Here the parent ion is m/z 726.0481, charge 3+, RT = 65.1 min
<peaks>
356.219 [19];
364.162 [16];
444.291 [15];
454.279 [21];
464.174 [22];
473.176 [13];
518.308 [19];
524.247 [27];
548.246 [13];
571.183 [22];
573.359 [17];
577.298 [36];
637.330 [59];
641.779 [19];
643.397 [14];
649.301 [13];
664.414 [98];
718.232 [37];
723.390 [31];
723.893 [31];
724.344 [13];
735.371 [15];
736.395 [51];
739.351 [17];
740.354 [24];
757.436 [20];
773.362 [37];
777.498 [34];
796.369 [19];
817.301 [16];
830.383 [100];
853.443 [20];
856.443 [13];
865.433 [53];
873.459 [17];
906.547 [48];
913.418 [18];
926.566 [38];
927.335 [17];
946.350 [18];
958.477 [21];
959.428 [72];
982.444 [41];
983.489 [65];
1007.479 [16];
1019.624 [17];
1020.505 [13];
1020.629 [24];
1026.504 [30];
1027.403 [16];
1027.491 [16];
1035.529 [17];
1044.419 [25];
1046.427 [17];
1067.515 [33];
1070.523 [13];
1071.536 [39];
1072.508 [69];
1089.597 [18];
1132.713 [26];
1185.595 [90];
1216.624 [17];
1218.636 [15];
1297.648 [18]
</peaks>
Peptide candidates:
- SSHC[+71.0371]GSNNSVLLELPIGLHK (90%)
Mods: propionamide on C4
Error: +5.4 ppm
Explained intensity: 18%
Backbone bonds with an ion: 7 of 19
Species: Homo sapiens
Precursor neutral mass: 2175.122 Da
Residues whose order the peaks leave open: S1-S9, P15-I16, G17-K20
Marked peaks: y4+ at 454.28, y6+ at 664.41, y7+ at 777.50, y8+ at 906.55, y9+ at 1019.62, y10+ at 1132.71, b9++ at 473.18, b10+ at 1044.42, b9-H2O+ at 927.34, b9-H2O++ at 464.17, b10-NH3+ at 1027.40

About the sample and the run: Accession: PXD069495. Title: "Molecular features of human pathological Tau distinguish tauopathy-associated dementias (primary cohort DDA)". The sample was taken from Homo sapiens. Digestion: trypsin. These spectra were measured on timsTOF Pro.